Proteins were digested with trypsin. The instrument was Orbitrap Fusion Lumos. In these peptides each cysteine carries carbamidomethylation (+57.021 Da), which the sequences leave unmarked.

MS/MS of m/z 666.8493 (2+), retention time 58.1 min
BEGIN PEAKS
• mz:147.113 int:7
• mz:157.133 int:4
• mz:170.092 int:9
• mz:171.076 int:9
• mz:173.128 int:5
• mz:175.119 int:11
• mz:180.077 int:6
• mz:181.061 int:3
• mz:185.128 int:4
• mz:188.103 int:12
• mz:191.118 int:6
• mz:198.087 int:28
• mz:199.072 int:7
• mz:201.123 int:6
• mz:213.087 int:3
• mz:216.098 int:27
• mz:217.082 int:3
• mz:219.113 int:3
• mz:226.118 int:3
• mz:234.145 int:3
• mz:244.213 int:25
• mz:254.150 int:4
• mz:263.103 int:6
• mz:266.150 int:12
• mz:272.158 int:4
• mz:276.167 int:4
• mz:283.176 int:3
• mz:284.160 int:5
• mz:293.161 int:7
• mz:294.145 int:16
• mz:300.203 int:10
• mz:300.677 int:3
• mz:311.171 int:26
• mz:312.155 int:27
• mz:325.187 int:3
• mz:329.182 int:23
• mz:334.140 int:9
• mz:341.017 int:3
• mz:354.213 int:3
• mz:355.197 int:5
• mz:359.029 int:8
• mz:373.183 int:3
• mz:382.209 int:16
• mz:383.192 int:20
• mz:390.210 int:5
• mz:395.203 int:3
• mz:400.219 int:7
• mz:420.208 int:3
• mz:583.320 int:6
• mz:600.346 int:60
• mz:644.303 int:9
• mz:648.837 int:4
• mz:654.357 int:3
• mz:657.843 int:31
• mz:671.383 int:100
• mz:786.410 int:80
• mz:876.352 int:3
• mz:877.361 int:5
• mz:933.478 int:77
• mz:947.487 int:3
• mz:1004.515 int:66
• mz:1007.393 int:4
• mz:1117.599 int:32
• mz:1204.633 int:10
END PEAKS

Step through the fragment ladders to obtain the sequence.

The precursor's neutral mass is 1331.684 Da, given m/z 666.8493 and charge 2+.

Reading the y ions from the C-terminus, with water plus a proton (19.018) as the start:
y1 175.119: +156.101 = R
y2 276.167: +101.048 = T
y3 390.210: +114.043 = N
y5 600.346: +210.136 = a gap that could be L/I + P
y6 671.383: +71.037 = A
y7 786.410: +115.027 = D
y8 933.478: +147.068 = F
y9 1004.515: +71.037 = A
y10 1117.599: +113.084 = L/I
y11 1204.633: +87.034 = S
Intact peptide (MH+) less the final y ion: 128.06 = Q

b ladder as read from the N-terminus, with a proton (1.007) as the base:
b2 216.098: +215.091 = a gap that could be N + T, or Q + S
b3 329.182: +113.084 = L/I
b4 400.219: +71.037 = A

From these steps alone: QSLAFDA{210.136}NTR. Read L as L or I.

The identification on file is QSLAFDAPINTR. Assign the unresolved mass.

- PI: calculated 210.137, observed 210.136
The whole peptide comes to 1331.683 Da, against 1331.684 measured.

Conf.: very high
Fragment matches:
internal LA-CO 157.133
internal SL-CO 173.128
y1 175.119
internal LA 185.128
a2 188.103
internal AF-CO 191.118
b2-H2O 198.087
b2-NH3 199.072
internal SL 201.123
b2 216.098
internal AF 219.113
internal SLA-H2O 254.150
internal FD 263.103
internal SLA 272.158
y2 276.167
b3-H2O 311.171
b3-NH3 312.155
internal PIN 325.187
b3 329.182
internal AFD 334.140
y3-NH3 373.183
b4-H2O 382.209
b4-NH3 383.192
y3 390.210
b4 400.219
y5-NH3 583.320
y5 600.346
b6-H2O 644.303
y6-NH3 654.357
parent-H2O^2+ 657.843
y6 671.383
y7 786.410
y8 933.478
y9 1004.515
y10 1117.599
y11 1204.633